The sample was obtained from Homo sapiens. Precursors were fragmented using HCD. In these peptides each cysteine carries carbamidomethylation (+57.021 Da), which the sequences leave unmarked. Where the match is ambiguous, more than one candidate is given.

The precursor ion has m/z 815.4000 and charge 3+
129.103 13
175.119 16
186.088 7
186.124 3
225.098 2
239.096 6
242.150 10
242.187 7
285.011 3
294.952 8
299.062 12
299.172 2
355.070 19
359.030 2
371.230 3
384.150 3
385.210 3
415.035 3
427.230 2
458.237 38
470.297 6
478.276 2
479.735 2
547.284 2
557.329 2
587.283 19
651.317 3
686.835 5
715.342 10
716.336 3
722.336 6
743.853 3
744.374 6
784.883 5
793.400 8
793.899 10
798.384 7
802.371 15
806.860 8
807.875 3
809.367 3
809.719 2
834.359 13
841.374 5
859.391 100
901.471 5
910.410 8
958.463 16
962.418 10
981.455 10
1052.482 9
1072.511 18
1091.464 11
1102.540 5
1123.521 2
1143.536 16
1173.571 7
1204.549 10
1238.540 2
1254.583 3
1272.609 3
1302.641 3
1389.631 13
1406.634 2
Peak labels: 175.119 -> y1 | 458.237 -> y4 | 587.283 -> y5 | 715.342 -> y6 | 802.371 -> y7 | 859.391 -> y8 | 958.463 -> y9 | 479.735 -> y9^2+ | 1072.511 -> y10 | 1143.536 -> y11 | 242.187 -> b2 | 371.230 -> b3 | 470.297 -> b4 | 557.329 -> b5 | 901.471 -> b8 | 1102.540 -> b10 | 1173.571 -> b11 | 651.317 -> b12^2+ | 686.835 -> b13^2+ | 743.853 -> b14^2+ | 793.400 -> b15^2+ | 841.374 -> y8-18 | 1254.583 -> y12-17 | 784.883 -> b15-17^2+ | 809.719 -> precursor-17^3+ | 186.088 -> internal NA | 793.899 -> b15^2+ iso1
Shortlist: {"LKEVSSQESNAQANVGSQEPADR": "near certain"}
Mods: none
Elemental formula: C98H162N32O41
Calculated monoisotopic mass: 2443.1575 Da
Intensity explained: 60%
Taxon: Homo sapiens
Observed mass: 2443.178 Da
Order not shown by the fragments: L1-K2, S6-E8, S9-N10, P20-D22